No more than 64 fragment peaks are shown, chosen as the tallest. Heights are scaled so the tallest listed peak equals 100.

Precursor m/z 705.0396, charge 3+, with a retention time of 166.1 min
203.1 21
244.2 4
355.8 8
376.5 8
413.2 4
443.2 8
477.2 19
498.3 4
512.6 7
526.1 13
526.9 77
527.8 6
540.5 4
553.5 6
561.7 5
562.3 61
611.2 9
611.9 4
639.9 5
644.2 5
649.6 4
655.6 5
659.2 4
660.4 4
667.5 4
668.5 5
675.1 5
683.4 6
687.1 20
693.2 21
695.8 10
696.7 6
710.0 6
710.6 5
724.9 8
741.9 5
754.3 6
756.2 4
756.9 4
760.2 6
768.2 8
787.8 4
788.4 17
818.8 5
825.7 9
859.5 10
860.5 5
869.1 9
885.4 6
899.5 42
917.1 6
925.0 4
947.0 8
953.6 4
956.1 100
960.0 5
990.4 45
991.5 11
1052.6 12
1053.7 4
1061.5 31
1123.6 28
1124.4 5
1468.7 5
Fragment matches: 203.1: y2 +PS, 990.4: y9, 1061.5: y10 +A, 443.2: b3 +(+229.16)-AAA, 540.5: b4 +P, 355.8: b6^2 +AV, 953.6: b8 +DQ, 477.2: b8^2, 1052.6: b9 +V, 526.9: b9^2, 1123.6: b10 +A, 562.3: b10^2, 668.5: b12^2 +PD, 724.9: b13^2 +L, 899.5: b16^2 +SDF, 956.1: b17^2 +L, 947.0: b17-H2O^2, 611.2: b5 or b11^2, 991.5: y9 iso1, 1053.7: b9 iso1
Assignment: (+229.16)-AAAPAVDQVAPDLSDFLPS
Est. probability: 99%
Modifications: a TMT 6/10/11-plex tag on the N-terminus; Error: +1.3 ppm; Share of listed intensity explained: 63%; Backbone bonds with an ion: 10 of 18; Organism: Paratrimastix pyriformis; Residues the ladder does not order: A1-A3, A5-V6, D7-Q8, P11-D12, S14-F16, P18-S19

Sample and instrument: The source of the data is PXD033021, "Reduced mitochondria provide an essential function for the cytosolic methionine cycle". Taxonomy: Paratrimastix pyriformis. Sample conditions: material: cells; tmt channels: differential centrifugation subcellular fractions (LOPIT). Protein cleavage by trypsin. How were the spectra acquired? On Orbitrap Fusion, using CID. Low-resolution MS/MS; allow 0.5 m/z on fragment masses.